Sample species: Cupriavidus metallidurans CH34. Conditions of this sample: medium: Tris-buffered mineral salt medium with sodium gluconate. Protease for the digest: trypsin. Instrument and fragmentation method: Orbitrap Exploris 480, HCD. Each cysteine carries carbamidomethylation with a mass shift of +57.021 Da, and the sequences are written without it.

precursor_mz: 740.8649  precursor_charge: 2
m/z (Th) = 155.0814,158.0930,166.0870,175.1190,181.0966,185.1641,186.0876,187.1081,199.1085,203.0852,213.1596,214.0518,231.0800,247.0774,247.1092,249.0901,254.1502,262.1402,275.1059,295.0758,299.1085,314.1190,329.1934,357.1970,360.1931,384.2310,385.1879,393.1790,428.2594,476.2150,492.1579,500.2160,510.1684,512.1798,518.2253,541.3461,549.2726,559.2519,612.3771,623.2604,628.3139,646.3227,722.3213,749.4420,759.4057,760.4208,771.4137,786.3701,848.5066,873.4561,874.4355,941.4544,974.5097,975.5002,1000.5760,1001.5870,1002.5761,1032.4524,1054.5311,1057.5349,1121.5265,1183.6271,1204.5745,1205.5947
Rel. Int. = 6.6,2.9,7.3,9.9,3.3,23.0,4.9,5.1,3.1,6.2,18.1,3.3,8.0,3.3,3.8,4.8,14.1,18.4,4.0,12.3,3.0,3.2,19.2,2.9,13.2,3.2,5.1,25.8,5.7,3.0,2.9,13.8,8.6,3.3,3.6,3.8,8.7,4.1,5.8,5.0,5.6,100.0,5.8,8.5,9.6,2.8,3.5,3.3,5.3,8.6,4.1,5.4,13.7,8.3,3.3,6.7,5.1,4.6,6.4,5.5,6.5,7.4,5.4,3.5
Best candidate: LVM[+15.9949]M[+15.9949]TNIPGVMDK
Estimated probability: 99%
Other contenders: none
Formula: C62H109N15O20S3
Calculated mass: 1479.7135 Da
Mass error: +1.1 ppm
Explained intensity: 64%
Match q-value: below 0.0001
Protein: Acetylglutamate kinase (argB, Q1LS50)
Location: 225-237
Organism: Cupriavidus metallidurans
Neutral mass: 1479.715 Da
Fragment assignments: 262.1402 (y2); 393.1790 (y3); 549.2726 (y5); 646.3227 (y6); 759.4057 (y7); 873.4561 (y8); 974.5097 (y9); 1121.5265 (y10); 213.1596 (b2); 360.1931 (b3); 722.3213 (b6); 628.3139 (y6-H2O); 1057.5349 (y10-CH4SO); 1204.5745 (y11-CH4SO); 185.1641 (a2); 155.0814 (internal PG); 231.0800 (internal M[+15.9949]T-H2O); 247.1092 (internal VM[+15.9949]); 249.0901 (internal M[+15.9949]T); 254.1502 (internal PGV); 295.0758 (internal M[+15.9949]M[+15.9949]); 385.1879 (internal PGVM); 476.2150 (internal M[+15.9949]TNI); 500.2160 (internal PGVMD); 510.1684 (internal M[+15.9949]M[+15.9949]TN)